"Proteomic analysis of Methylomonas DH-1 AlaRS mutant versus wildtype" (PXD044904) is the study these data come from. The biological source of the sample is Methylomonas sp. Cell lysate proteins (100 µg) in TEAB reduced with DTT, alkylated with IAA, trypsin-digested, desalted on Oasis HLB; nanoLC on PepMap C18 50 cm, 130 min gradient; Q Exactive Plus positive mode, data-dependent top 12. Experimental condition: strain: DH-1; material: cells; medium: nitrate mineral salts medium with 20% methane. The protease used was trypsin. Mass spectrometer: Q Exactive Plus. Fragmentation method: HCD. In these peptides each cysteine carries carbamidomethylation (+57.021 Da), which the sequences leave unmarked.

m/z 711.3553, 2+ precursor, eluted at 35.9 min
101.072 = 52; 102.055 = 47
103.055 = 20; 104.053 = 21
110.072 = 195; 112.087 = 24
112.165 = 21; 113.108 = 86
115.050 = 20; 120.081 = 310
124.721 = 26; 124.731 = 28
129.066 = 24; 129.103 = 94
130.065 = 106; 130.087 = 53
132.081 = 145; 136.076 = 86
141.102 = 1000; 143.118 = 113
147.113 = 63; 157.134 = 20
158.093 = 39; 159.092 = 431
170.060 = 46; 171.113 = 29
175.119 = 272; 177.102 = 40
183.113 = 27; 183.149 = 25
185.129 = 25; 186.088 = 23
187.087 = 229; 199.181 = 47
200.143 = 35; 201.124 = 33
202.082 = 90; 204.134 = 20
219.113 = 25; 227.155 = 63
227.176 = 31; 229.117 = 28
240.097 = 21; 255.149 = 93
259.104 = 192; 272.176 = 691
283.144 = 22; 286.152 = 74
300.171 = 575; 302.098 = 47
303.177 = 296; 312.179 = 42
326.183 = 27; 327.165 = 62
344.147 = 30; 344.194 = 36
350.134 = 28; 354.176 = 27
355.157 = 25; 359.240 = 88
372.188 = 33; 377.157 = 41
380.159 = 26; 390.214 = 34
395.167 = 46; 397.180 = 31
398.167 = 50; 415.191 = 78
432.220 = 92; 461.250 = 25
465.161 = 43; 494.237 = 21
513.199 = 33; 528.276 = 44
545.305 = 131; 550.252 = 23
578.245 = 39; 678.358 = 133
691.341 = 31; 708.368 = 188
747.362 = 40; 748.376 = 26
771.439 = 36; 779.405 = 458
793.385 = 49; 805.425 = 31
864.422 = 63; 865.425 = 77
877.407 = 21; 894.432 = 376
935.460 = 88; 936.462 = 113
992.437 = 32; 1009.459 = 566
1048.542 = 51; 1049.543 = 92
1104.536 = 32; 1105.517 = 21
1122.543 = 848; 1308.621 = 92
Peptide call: IWLDDAYLEQR
Estimated confidence: 0.99
Could also be: n/a
Precursor mass error: -1.9 ppm | Matched intensity: 54% | Backbone bonds with an ion: 10 of 10 | Precursor neutral mass: 1420.696 Da | Stretches of unproven order: none
Ions assigned:
101.072 → imm(Q)
102.055 → imm(E)
112.087 → imm(R-NH3)
136.076 → imm(Y)
158.093 → y1-NH3
159.092 → imm(W)
175.119 → y1
201.124 → internal-LD-CO
229.117 → internal-LD
272.176 → a2
286.152 → y2-NH3
300.171 → b2
302.098 → internal-DDA
303.177 → y2
344.147 → internal-LDD
350.134 → internal-DAY
415.191 → y3-NH3
432.220 → y3
465.161 → internal-DDAY
545.305 → y4
691.341 → y5-NH3
708.368 → y5
779.405 → y6
877.407 → b7
894.432 → y7
992.437 → y8-NH3
1009.459 → y8
1104.536 → y9-H2O
1105.517 → y9-NH3
1122.543 → y9
1308.621 → y10